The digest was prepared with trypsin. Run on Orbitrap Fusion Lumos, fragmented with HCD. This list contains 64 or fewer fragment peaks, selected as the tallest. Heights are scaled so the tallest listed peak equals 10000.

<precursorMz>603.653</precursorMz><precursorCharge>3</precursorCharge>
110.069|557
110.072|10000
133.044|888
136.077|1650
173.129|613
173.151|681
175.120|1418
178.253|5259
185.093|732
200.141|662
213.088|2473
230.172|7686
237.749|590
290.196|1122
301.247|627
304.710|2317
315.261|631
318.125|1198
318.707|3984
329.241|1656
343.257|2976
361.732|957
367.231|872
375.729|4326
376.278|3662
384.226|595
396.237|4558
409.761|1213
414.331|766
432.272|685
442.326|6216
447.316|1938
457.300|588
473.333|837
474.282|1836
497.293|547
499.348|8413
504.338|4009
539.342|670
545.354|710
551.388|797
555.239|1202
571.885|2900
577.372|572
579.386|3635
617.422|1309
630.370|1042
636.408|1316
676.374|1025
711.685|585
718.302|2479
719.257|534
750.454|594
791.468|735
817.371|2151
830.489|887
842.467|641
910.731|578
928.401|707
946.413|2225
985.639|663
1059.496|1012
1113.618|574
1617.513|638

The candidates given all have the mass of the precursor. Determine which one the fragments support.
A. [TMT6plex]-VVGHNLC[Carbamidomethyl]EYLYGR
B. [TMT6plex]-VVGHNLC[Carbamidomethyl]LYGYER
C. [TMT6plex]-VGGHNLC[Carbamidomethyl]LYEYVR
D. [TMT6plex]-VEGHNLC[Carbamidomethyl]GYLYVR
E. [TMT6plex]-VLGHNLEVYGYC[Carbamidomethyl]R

Candidate E, [TMT6plex]-VLGHNLEVYGYC[Carbamidomethyl]R. b and y ions matched in the spectrum: 2 for A, 2 for B, 2 for C, 2 for D and 14 for E.

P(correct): 0.99
Interpreted peaks: 110.072 (imm. H), 133.044 (imm. C(cam)), 136.077 (imm. Y), 175.120 (y1), 230.172 (whole tag), 301.247 (a1), 318.125 (y2-NH3), 318.707 (b4^2), 329.241 (b1), 375.729 (b5^2), 414.331 (a2), 432.272 (b6^2), 442.326 (b2), 499.348 (b3), 555.239 (y4), 636.408 (b4), 718.302 (y5), 750.454 (b5), 817.371 (y6), 928.401 (y7-H2O), 946.413 (y7), 1059.496 (y8)